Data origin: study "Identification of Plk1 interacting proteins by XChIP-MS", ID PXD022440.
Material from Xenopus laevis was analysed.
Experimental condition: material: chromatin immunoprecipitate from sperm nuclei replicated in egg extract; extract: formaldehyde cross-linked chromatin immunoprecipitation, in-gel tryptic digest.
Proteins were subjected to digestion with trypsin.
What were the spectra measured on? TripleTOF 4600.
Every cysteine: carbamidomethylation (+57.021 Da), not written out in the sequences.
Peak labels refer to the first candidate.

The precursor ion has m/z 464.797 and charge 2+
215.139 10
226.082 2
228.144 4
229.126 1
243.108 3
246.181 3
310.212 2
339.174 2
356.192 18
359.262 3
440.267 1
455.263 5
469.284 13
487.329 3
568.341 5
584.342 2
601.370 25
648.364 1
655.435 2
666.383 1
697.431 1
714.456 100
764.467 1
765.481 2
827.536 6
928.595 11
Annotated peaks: {"y6": 714.46, "y5": 601.37, "LNQ internal": 356.19, "b2": 215.14, "y7": 827.54, "NQLV internal": 455.26, "NQ internal": 243.11, "y3": 359.26, "y4": 487.33, "y2": 246.18, "y5-NH3": 584.34, "b3-H2O": 310.21, "b6-NH3": 666.38, "y6-NH3": 697.43, "b7-H2O": 764.47}
Call: TLLNQLVK, probability 0.99
Cleavages seen: 6 of 7
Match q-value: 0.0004
Measured neutral mass: 927.579 Da
Stretches of unproven order: V7-K8